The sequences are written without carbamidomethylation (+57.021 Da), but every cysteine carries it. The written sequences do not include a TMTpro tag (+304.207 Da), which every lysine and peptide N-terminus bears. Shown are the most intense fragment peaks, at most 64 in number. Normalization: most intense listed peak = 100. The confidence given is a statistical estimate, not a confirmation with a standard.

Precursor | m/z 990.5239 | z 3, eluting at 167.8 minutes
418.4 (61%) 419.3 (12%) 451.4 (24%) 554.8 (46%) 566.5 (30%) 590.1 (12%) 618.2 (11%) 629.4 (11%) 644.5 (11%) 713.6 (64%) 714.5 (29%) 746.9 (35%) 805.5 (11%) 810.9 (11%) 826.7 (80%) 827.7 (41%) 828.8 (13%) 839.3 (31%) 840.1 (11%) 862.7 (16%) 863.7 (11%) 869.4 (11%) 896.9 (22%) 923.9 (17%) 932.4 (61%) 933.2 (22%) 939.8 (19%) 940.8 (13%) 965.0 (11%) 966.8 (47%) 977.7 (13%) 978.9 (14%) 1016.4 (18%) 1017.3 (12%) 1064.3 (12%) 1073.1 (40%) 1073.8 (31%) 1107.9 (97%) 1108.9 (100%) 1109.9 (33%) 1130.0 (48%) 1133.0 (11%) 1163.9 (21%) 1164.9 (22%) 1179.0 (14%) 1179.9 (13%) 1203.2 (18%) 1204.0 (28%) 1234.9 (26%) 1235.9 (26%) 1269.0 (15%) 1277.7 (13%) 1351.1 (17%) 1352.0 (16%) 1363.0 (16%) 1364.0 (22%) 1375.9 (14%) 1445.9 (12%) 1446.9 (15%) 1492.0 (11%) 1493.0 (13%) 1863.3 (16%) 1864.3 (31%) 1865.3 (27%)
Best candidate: LPEFADWAQEQGDAPAILFDK
ID confidence: very strong
Modified residues: only the fixed ones
Chemical formula: C125[13C]14H207N27[15N]4O40
Monoisotopic mass: 2968.5468 Da
Mass error: +1.0 ppm
Bond coverage: 14 of 20
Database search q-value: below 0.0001
Source protein: HLA class II histocompatibility antigen, DM alpha chain (HLA-DMA, P28067)
Protein positions: 82-102
Observed mass: 2968.550 Da
Peak annotations: 418.4 = b1 | 419.3 = b1 13C | 451.4 = y1 | 554.8 = y7++ | 566.5 = y2 | 590.1 = y8++ | 618.2 = b8++ | 644.5 = b3 | 713.6 = y3 | 714.5 = y3 13C | 826.7 = y4 | 827.7 = y4 13C | 839.3 = b12++ | 862.7 = b5 | 863.7 = b5 13C | 896.9 = b13++ | 932.4 = b14++ | 939.8 = y5 | 940.8 = y5 13C | 977.7 = b6 | 1016.4 = b16++ | 1107.9 = y7 | 1163.9 = y18++ or b7 | 1234.9 = b8 | 1492.0 = b10

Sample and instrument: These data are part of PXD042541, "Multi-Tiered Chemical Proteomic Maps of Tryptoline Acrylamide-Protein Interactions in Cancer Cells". Taxonomy: Homo sapiens. Experimental condition: strain: Ramos; material: cells. Proteolysis was carried out with trypsin. Fragmentation by CID. Expect fragment mass errors of up to 0.5 m/z.